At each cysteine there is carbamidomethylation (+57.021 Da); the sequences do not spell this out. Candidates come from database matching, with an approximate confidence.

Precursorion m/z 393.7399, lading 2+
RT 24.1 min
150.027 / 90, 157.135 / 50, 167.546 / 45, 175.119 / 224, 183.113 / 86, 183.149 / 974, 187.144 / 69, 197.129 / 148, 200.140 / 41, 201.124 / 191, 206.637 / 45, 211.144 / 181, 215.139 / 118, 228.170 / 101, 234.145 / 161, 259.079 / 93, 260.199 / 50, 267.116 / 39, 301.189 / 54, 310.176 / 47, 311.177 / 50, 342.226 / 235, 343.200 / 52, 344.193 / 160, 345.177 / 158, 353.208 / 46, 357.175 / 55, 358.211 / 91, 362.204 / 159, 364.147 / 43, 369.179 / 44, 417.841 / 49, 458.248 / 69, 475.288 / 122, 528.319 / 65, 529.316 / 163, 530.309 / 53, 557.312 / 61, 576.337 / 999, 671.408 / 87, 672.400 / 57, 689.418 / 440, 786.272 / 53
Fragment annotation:
234.145  y2 +SK
362.204  y3 +Q
475.288  y4 +L
576.337  y5 +T
689.418  y6 +I
211.144  b2 +PI
344.193  y3-H2O
345.177  y3-NH3
671.408  y6-H2O
672.400  y6-NH3
183.149  a2
187.144  internal IT-CO
197.129  internal IT-H2O
215.139  internal IT
343.200  internal TLQ
Candidate peptides:
- PITLQSK	80%
- PLTLQSK	15%
The I/L forms fit the peaks equally well.
Precursor neutral mass: 785.465 Da

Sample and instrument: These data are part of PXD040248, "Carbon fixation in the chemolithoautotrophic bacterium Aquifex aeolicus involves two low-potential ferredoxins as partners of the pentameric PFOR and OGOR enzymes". Sample source (organism): Aquifex aeolicus. Conditions of this sample: strain: VF5; material: cells; medium: SME mineral medium with H2/CO2 and thiosulfate; time: late exponential phase; extract: soluble fraction. Protease for the digest: trypsin. Precursors were fragmented using HCD; instrument: Q Exactive.